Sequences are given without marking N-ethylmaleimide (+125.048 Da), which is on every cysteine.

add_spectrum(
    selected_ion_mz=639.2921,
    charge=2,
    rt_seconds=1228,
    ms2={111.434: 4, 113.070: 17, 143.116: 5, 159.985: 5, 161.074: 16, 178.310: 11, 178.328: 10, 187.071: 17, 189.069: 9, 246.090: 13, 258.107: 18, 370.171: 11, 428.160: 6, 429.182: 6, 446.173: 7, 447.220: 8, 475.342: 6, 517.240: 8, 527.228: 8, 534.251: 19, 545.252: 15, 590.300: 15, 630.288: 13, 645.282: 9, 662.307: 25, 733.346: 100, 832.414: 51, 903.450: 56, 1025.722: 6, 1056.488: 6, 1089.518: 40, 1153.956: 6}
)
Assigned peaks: {"447.220": "y5", "534.251": "y6", "662.307": "y7", "733.346": "y8", "832.414": "y9", "903.450": "y10", "1089.518": "y12", "545.252": "y12^2", "189.069": "b2", "246.090": "b3", "446.173": "b5", "645.282": "y7-NH3", "428.160": "b5-H2O", "527.228": "b6-H2O", "161.074": "a2", "630.288": "precursor-H2O^2", "187.071": "internal GE", "258.107": "internal GEA"}
Candidate: GMGEAVAQSGGGEK - very high
PTMs: none
Elemental formula: C50H84N16O21S
Theoretical neutral mass: 1276.5718 Da
Backbone bonds with an ion: 8 of 13
Source protein: Mitochondrial carrier domain-containing protein (FGENESH: predicted gene_16.21, A0A0K3CNC5)
Location: 360-373
Species: Rhodotorula toruloides

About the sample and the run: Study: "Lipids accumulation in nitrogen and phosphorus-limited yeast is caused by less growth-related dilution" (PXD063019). Species listed for the study: Yarrowia lipolytica and Rhodotorula toruloides. Sample conditions: strain: IFO0880; material: cells; method: label-free data-dependent acquisition, Orbitrap Fusion Lumos. Proteins were digested with trypsin. The fragments were produced by HCD.